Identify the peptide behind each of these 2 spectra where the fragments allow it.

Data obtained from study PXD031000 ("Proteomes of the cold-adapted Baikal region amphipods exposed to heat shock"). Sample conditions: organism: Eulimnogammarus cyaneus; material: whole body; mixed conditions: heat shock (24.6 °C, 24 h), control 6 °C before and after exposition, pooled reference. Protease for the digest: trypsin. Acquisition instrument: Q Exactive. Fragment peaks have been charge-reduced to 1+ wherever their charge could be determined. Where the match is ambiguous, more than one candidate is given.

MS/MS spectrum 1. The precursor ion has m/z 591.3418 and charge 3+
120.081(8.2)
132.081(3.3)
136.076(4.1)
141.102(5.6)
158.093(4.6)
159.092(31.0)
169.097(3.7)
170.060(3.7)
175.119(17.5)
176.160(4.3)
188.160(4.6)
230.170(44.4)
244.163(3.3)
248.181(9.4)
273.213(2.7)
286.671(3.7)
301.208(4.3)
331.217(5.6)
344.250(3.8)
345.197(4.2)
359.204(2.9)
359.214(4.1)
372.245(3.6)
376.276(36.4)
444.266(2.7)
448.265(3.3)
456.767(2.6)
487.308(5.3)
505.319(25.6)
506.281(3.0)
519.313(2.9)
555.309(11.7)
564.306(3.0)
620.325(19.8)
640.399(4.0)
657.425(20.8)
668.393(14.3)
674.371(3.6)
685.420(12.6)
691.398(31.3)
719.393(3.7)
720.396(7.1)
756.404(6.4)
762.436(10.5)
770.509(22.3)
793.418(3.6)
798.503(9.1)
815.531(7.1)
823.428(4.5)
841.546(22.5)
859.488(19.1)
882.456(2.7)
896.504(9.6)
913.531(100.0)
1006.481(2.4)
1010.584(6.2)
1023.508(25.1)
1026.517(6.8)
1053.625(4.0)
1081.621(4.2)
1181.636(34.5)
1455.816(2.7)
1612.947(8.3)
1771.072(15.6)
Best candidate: (+229.16)-REGLLDPAWEK(+229.16) (0.99)
PTMs: a TMT 6/10/11-plex tag on the N-terminus and a TMT 6/10/11-plex tag on K11
Elemental formula: C75[13C]8H132N18[15N]2O22
Error: +0.1 ppm
Backbone bonds with an ion: 8 of 10
Specificity: one end was not made by the enzyme
Labelled peaks:
b6: 913.531
whole tag: 230.170
y1: 376.276
y3: 691.398
W immonium: 159.092
y2: 505.319
a5: 770.509
a4: 657.425
y5: 859.488
b4-NH3: 668.393
b4: 685.420
b3-NH3: 555.309
y4: 762.436
b6-NH3: 896.504
b5: 798.503
b7: 1010.584
internal PA-CO: 141.102
y2-H2O: 487.308
b8: 1081.621
a8: 1053.625
internal PA: 169.097
b3++: 286.671
y3-NH3: 674.371
b6-H2O++: 448.265

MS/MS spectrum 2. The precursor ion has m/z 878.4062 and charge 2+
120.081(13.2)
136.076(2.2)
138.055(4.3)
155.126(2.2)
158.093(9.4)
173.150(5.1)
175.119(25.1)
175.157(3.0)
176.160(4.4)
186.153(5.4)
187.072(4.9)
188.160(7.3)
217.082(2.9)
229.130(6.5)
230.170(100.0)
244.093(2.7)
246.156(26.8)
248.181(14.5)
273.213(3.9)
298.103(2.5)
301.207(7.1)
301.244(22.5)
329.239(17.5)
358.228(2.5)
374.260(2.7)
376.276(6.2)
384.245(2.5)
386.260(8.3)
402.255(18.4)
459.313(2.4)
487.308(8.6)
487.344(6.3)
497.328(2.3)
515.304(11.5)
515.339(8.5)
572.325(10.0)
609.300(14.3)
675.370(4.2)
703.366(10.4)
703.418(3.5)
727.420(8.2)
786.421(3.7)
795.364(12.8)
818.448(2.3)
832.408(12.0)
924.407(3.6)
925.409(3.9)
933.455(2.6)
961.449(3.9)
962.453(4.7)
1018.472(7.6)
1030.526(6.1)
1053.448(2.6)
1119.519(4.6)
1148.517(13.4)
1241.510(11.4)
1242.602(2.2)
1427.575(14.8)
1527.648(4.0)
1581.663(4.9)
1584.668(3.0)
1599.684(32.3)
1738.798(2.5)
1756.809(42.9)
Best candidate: (+229.16)-VGEGM(+15.99)EEGEFAEAR (0.80); none of these (0.20)
Labelled peaks:
whole tag: 230.170
y2: 246.156
y1: 175.119
a1: 301.244
b1: 329.239
y13: 1427.575
F immonium: 120.081
b3: 515.304
y11: 1241.510
b4: 572.325
y1-NH3: 158.093
a3: 487.308
b2: 386.260
y2-NH3: 229.130
internal GEG: 244.093